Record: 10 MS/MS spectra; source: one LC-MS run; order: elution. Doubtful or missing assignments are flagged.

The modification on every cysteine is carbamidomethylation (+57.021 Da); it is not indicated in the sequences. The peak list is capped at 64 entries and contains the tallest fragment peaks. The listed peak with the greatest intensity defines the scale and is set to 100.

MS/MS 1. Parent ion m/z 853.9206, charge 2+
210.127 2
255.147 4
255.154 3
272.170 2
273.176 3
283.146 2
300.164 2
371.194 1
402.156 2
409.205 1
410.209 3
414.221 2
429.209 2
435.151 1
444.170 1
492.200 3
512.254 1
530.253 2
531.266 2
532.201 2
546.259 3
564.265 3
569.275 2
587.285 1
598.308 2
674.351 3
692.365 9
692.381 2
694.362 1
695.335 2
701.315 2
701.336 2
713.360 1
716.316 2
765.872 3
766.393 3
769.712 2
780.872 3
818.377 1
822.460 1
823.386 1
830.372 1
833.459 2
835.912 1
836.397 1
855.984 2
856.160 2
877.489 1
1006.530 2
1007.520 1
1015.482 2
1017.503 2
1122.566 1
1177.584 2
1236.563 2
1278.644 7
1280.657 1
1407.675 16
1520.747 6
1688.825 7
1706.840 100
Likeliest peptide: WIETGGGEGKPSVFDK, 0.99
Theoretical neutral mass: 1705.8312 Da; Bonds covered: 10 of 15; Organism: Caulobacter vibrioides
Explained peaks:
210.127 2 unknown
255.147 4 unknown
255.154 3 unknown
272.170 2 unknown
273.176 3 unknown
283.146 2 unknown
300.164 2 unknown
371.194 1 unknown
402.156 2 unknown
409.205 1 y3+
410.209 3 unknown
414.221 2 unknown
429.209 2 b3+
435.151 1 unknown
444.170 1 unknown
492.200 3 unknown
512.254 1 b4-H2O+
530.253 2 b4+
531.266 2 unknown
532.201 2 unknown
546.259 3 int. PSVFD
564.265 3 unknown
569.275 2 b5-H2O+
587.285 1 b5+
598.308 2 unknown
674.351 3 y6-H2O+
692.365 9 y6+
692.381 2 unknown
694.362 1 unknown
695.335 2 y14-H2O++
701.315 2 b7+
701.336 2 unknown
713.360 1 unknown
716.316 2 unknown
765.872 3 unknown
766.393 3 unknown
769.712 2 unknown
780.872 3 b15++
818.377 1 unknown
822.460 1 unknown
823.386 1 unknown
830.372 1 b8+
833.459 2 unknown
835.912 1 unknown
836.397 1 unknown
855.984 2 unknown
856.160 2 unknown
877.489 1 y8+
1006.530 2 y9+
1007.520 1 unknown
1015.482 2 b10+
1017.503 2 unknown
1122.566 1 unknown
1177.584 2 y12+
1236.563 2 unknown
1278.644 7 y13+
1280.657 1 unknown
1407.675 16 y14+
1520.747 6 y15+
1688.825 7 unknown
1706.840 100 prec+

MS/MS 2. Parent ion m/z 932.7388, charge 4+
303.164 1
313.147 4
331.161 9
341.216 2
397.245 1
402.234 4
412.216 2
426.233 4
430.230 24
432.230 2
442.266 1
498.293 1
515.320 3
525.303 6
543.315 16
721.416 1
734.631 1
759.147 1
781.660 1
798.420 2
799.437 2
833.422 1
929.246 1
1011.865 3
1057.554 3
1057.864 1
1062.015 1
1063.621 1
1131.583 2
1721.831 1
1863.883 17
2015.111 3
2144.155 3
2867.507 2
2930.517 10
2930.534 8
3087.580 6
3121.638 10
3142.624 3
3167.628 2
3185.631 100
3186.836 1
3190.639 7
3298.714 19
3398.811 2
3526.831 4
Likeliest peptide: TTQVIPGTPATM(ox)VAEAEPAPATTRPATPAATPSRPVR, 0.60
Explained peaks:
303.164 1 a3+
313.147 4 b3-H2O+
331.161 9 b3+
341.216 2 int. QVI
397.245 1 unknown
402.234 4 a4+
412.216 2 b4-H2O+
426.233 4 unknown
430.230 24 b4+
432.230 2 unknown
442.266 1 int. TQVI
498.293 1 unknown
515.320 3 a5+
525.303 6 b5-H2O+
543.315 16 b5+
721.416 1 unknown
734.631 1 unknown
759.147 1 unknown
781.660 1 unknown
798.420 2 unknown
799.437 2 unknown
833.422 1 unknown
929.246 1 unknown
1011.865 3 unknown
1057.554 3 unknown
1057.864 1 unknown
1062.015 1 unknown
1063.621 1 unknown
1131.583 2 unknown
1721.831 1 unknown
1863.883 17 unknown
2015.111 3 y20+
2144.155 3 y21+
2867.507 2 unknown
2930.517 10 y29+
2930.534 8 unknown
3087.580 6 unknown
3121.638 10 y32-CH4SO+
3142.624 3 unknown
3167.628 2 y32-H2O+
3185.631 100 y32+
3186.836 1 unknown
3190.639 7 unknown
3298.714 19 y33+
3398.811 2 unknown
3526.831 4 unknown

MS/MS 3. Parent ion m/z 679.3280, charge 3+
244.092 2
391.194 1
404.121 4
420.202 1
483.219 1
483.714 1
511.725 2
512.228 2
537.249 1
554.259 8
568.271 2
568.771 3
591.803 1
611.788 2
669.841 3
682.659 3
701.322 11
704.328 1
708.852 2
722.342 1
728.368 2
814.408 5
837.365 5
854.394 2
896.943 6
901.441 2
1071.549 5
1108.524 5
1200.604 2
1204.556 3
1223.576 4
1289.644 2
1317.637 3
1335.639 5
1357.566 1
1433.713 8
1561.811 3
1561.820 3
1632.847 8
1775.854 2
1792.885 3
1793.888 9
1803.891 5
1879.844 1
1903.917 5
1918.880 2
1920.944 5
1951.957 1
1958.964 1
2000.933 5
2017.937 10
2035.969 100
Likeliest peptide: DQCAKPHQGLSLFYTDR, 0.99
Theoretical neutral mass: 2034.9582 Da; Bonds covered: 13 of 16; Organism: Caulobacter vibrioides
Explained peaks:
244.092 2 b2+
391.194 1 y3+
404.121 4 b3+
420.202 1 int. PHQG
483.219 1 b8++
483.714 1 unknown
511.725 2 b9++
512.228 2 b9++ isotope
537.249 1 unknown
554.259 8 y4+
568.271 2 b10++
568.771 3 b10++ isotope
591.803 1 y10-NH3++
611.788 2 b11++
669.841 3 unknown
682.659 3 unknown
701.322 11 y5+
704.328 1 unknown
708.852 2 y12-NH3++
722.342 1 unknown
728.368 2 unknown
814.408 5 y6+
837.365 5 b7+
854.394 2 unknown
896.943 6 y15++
901.441 2 y7+
1071.549 5 y9+
1108.524 5 unknown
1200.604 2 unknown
1204.556 3 b11-H2O+
1223.576 4 unknown
1289.644 2 unknown
1317.637 3 b12-H2O+
1335.639 5 b12+
1357.566 1 unknown
1433.713 8 y12+
1561.811 3 y13+
1561.820 3 unknown
1632.847 8 y14+
1775.854 2 y15-NH3+
1792.885 3 y15+
1793.888 9 unknown
1803.891 5 unknown
1879.844 1 unknown
1903.917 5 y16-NH3+
1918.880 2 unknown
1920.944 5 y16+
1951.957 1 unknown
1958.964 1 unknown
2000.933 5 unknown
2017.937 10 unknown
2035.969 100 prec+

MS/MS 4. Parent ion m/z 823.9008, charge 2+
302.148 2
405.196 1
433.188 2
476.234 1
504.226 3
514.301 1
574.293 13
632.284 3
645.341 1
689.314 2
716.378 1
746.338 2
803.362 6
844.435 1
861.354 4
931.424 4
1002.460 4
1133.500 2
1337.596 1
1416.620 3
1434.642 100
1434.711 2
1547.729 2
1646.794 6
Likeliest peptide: VIPGFMAQGGDPSGTGR, 0.99
Theoretical neutral mass: 1645.7882 Da; Bonds covered: 10 of 16; Organism: Caulobacter vibrioides
Explained peaks:
302.148 2 int. PGF
405.196 1 unknown
433.188 2 int. PGFM
476.234 1 unknown
504.226 3 int. PGFMA
514.301 1 b5+
574.293 13 y6+
632.284 3 int. PGFMAQ
645.341 1 b6+
689.314 2 y7+
716.378 1 b7+
746.338 2 y8+
803.362 6 y9+
844.435 1 b8+
861.354 4 unknown
931.424 4 y10+
1002.460 4 y11+
1133.500 2 y12+
1337.596 1 y14+
1416.620 3 y15-H2O+
1434.642 100 y15+
1434.711 2 unknown
1547.729 2 y16+
1646.794 6 prec+

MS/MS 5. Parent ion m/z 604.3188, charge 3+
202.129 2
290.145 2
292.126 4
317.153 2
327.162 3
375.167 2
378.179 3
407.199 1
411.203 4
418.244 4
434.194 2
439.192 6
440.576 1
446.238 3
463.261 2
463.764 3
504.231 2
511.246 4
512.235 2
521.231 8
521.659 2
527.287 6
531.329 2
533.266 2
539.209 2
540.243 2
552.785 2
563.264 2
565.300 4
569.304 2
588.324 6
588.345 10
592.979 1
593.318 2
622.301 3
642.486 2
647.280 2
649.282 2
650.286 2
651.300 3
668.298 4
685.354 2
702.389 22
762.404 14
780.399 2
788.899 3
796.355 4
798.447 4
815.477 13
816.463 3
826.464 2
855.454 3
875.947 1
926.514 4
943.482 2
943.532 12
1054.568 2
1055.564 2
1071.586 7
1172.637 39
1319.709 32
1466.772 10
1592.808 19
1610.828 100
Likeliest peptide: TVSGFFTQQLNGLKDR, 0.99
Theoretical neutral mass: 1809.9373 Da; Bonds covered: 14 of 15; Organism: Caulobacter vibrioides
Explained peaks:
202.129 2 unknown
290.145 2 y2+
292.126 4 int. SGF
317.153 2 unknown
327.162 3 b4-H2O+
375.167 2 unknown
378.179 3 unknown
407.199 1 unknown
411.203 4 unknown
418.244 4 y3+
434.194 2 unknown
439.192 6 unknown
440.576 1 unknown
446.238 3 unknown
463.261 2 y8-H2O++
463.764 3 unknown
504.231 2 unknown
511.246 4 unknown
512.235 2 unknown
521.231 8 unknown
521.659 2 unknown
527.287 6 y9-H2O++
531.329 2 y4+
533.266 2 unknown
539.209 2 unknown
540.243 2 unknown
552.785 2 unknown
563.264 2 unknown
565.300 4 unknown
569.304 2 unknown
588.324 6 unknown
588.345 10 y5+
592.979 1 unknown
593.318 2 unknown
622.301 3 unknown
642.486 2 unknown
647.280 2 unknown
649.282 2 unknown
650.286 2 unknown
651.300 3 unknown
668.298 4 unknown
685.354 2 y6-NH3+
702.389 22 y6+
762.404 14 y13++
780.399 2 unknown
788.899 3 unknown
796.355 4 unknown
798.447 4 y7-NH3+
815.477 13 y7+
816.463 3 unknown
826.464 2 unknown
855.454 3 y15++
875.947 1 unknown
926.514 4 y8-NH3+
943.482 2 unknown
943.532 12 y8+
1054.568 2 y9-NH3+
1055.564 2 y9-NH3+ isotope
1071.586 7 y9+
1172.637 39 y10+
1319.709 32 y11+
1466.772 10 y12+
1592.808 19 y14-H2O+
1610.828 100 y14+

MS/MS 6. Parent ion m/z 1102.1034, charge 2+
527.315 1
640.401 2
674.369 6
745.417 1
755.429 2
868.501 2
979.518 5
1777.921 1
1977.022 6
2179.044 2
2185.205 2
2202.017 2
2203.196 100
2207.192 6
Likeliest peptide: IIAQTLDIDIQPHAPSLETK, 0.90
Theoretical neutral mass: 2202.1896 Da; Bonds covered: 8 of 19; Organism: Caulobacter vibrioides
Explained peaks:
527.315 1 b5+
640.401 2 b6+
674.369 6 y6+
745.417 1 unknown
755.429 2 b7+
868.501 2 b8+
979.518 5 y9+
1777.921 1 y16+
1977.022 6 y18+
2179.044 2 unknown
2185.205 2 unknown
2202.017 2 unknown
2203.196 100 prec+
2207.192 6 unknown

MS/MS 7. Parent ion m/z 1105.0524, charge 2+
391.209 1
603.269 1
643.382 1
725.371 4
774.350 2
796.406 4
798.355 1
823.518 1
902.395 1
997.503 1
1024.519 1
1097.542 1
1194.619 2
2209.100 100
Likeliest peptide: NTMQDLAQLGLLDAPHTSAGR, 0.90
Theoretical neutral mass: 2208.0957 Da; Bonds covered: 7 of 20; Organism: Caulobacter vibrioides
Explained peaks:
391.209 1 unknown
603.269 1 unknown
643.382 1 unknown
725.371 4 y7+
774.350 2 b7+
796.406 4 y8+
798.355 1 unknown
823.518 1 unknown
902.395 1 b8+
997.503 1 y19++
1024.519 1 y10+
1097.542 1 unknown
1194.619 2 y12+
2209.100 100 prec+

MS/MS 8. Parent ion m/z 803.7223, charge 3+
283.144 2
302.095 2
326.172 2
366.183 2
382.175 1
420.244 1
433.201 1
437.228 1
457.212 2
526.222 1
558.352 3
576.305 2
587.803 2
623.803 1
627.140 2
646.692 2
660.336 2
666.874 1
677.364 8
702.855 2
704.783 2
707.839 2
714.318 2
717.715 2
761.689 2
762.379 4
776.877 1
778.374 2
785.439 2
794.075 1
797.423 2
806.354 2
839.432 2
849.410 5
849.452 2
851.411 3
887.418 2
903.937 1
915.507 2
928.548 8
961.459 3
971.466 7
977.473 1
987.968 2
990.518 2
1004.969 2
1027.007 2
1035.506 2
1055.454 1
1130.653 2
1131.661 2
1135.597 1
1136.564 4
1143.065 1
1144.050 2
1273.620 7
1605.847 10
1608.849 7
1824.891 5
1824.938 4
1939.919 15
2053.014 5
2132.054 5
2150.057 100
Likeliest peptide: GAMPLDFAYAVHTSVGDTCIGVK, 0.90
Theoretical neutral mass: 2408.1505 Da; Bonds covered: 10 of 22; Organism: Caulobacter vibrioides
Explained peaks:
283.144 2 unknown
302.095 2 unknown
326.172 2 int. PLD
366.183 2 unknown
382.175 1 int. FAY
420.244 1 unknown
433.201 1 unknown
437.228 1 unknown
457.212 2 int. MPLD
526.222 1 unknown
558.352 3 unknown
576.305 2 unknown
587.803 2 unknown
623.803 1 unknown
627.140 2 unknown
646.692 2 unknown
660.336 2 y6-NH3+
666.874 1 unknown
677.364 8 y6+
702.855 2 unknown
704.783 2 unknown
707.839 2 unknown
714.318 2 b7-H2O+
717.715 2 unknown
761.689 2 unknown
762.379 4 unknown
776.877 1 unknown
778.374 2 unknown
785.439 2 unknown
794.075 1 unknown
797.423 2 unknown
806.354 2 unknown
839.432 2 y16++
849.410 5 y8+
849.452 2 unknown
851.411 3 unknown
887.418 2 unknown
903.937 1 y17-H2O++
915.507 2 unknown
928.548 8 unknown
961.459 3 y18-H2O++
971.466 7 unknown
977.473 1 unknown
987.968 2 unknown
990.518 2 unknown
1004.969 2 unknown
1027.007 2 y19++
1035.506 2 y10+
1055.454 1 unknown
1130.653 2 unknown
1131.661 2 unknown
1135.597 1 unknown
1136.564 4 b11+
1143.065 1 unknown
1144.050 2 unknown
1273.620 7 b12+
1605.847 10 unknown
1608.849 7 unknown
1824.891 5 y17+
1824.938 4 unknown
1939.919 15 y18+
2053.014 5 y19+
2132.054 5 y20-H2O+
2150.057 100 y20+

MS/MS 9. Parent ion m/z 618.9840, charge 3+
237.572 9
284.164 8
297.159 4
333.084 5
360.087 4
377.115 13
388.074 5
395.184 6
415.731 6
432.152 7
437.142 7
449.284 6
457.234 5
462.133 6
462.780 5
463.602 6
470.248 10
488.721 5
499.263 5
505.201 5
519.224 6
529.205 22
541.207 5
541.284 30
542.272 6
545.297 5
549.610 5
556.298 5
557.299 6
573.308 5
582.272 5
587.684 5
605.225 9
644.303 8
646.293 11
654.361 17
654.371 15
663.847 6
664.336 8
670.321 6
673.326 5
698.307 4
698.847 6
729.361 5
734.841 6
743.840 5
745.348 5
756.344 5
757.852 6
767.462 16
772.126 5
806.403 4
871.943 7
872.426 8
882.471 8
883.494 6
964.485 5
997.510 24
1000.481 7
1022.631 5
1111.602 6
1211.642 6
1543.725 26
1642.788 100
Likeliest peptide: LVVGCDTIDDLLAWHK, 0.99
Theoretical neutral mass: 1853.9346 Da; Bonds covered: 12 of 15; Organism: Caulobacter vibrioides
Explained peaks:
237.572 9 unknown
284.164 8 unknown
297.159 4 unknown
333.084 5 int. GCD
360.087 4 unknown
377.115 13 unknown
388.074 5 unknown
395.184 6 int. AWH
415.731 6 unknown
432.152 7 int. VGCD
437.142 7 unknown
449.284 6 unknown
457.234 5 unknown
462.133 6 unknown
462.780 5 unknown
463.602 6 unknown
470.248 10 y3+
488.721 5 unknown
499.263 5 y8++
505.201 5 unknown
519.224 6 unknown
529.205 22 unknown
541.207 5 unknown
541.284 30 y4+
542.272 6 unknown
545.297 5 unknown
549.610 5 unknown
556.298 5 unknown
557.299 6 unknown
573.308 5 unknown
582.272 5 unknown
587.684 5 unknown
605.225 9 unknown
644.303 8 b6+
646.293 11 unknown
654.361 17 unknown
654.371 15 y5+
663.847 6 y11++
664.336 8 unknown
670.321 6 unknown
673.326 5 unknown
698.307 4 unknown
698.847 6 unknown
729.361 5 unknown
734.841 6 y12-H2O++
743.840 5 y12++
745.348 5 b7+
756.344 5 unknown
757.852 6 unknown
767.462 16 y6+
772.126 5 unknown
806.403 4 unknown
871.943 7 unknown
872.426 8 unknown
882.471 8 y7+
883.494 6 unknown
964.485 5 unknown
997.510 24 y8+
1000.481 7 unknown
1022.631 5 unknown
1111.602 6 unknown
1211.642 6 y10+
1543.725 26 y13+
1642.788 100 y14+

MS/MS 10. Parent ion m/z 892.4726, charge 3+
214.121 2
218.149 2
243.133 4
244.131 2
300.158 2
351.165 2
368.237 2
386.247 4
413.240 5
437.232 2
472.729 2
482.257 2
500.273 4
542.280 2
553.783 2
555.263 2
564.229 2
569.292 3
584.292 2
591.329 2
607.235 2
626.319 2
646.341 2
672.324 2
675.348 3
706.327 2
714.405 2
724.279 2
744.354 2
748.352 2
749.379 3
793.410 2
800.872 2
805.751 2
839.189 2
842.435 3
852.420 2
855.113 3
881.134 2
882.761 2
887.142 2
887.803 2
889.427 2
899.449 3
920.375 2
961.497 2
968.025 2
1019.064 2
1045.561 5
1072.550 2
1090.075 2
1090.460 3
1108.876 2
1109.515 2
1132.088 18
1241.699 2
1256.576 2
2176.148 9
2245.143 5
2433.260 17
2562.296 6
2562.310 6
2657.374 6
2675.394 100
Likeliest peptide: IEGLSSGVDDYLGKPFEPQELLLR, 0.90
Theoretical neutral mass: 2674.3854 Da; Bonds covered: 7 of 23; Organism: Caulobacter vibrioides
Explained peaks:
214.121 2 unknown
218.149 2 unknown
243.133 4 b2+
244.131 2 int. SGV
300.158 2 b3+
351.165 2 unknown
368.237 2 unknown
386.247 4 y6++
413.240 5 b4+
437.232 2 unknown
472.729 2 unknown
482.257 2 b5-H2O+
500.273 4 b5+
542.280 2 unknown
553.783 2 unknown
555.263 2 unknown
564.229 2 unknown
569.292 3 b6-H2O+
584.292 2 unknown
591.329 2 unknown
607.235 2 unknown
626.319 2 b7-H2O+
646.341 2 unknown
672.324 2 unknown
675.348 3 unknown
706.327 2 unknown
714.405 2 unknown
724.279 2 unknown
744.354 2 unknown
748.352 2 unknown
749.379 3 unknown
793.410 2 unknown
800.872 2 unknown
805.751 2 unknown
839.189 2 unknown
842.435 3 unknown
852.420 2 unknown
855.113 3 unknown
881.134 2 unknown
882.761 2 unknown
887.142 2 unknown
887.803 2 unknown
889.427 2 unknown
899.449 3 unknown
920.375 2 unknown
961.497 2 unknown
968.025 2 unknown
1019.064 2 unknown
1045.561 5 unknown
1072.550 2 unknown
1090.075 2 unknown
1090.460 3 unknown
1108.876 2 unknown
1109.515 2 unknown
1132.088 18 y20++
1241.699 2 y10+
1256.576 2 unknown
2176.148 9 y19+
2245.143 5 y20-H2O+
2433.260 17 y22+
2562.296 6 unknown
2562.310 6 y23+
2657.374 6 unknown
2675.394 100 prec+

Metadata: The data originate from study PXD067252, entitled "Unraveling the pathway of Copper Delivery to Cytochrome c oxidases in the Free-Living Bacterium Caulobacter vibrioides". The biological source of the sample is Caulobacter vibrioides NA1000. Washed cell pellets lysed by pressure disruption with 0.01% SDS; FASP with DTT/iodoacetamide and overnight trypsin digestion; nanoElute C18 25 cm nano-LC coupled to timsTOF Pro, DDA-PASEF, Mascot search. Sample details: strain: NA1000; material: whole cells. Digestion was done with trypsin. Spectrometer: timsTOF Pro.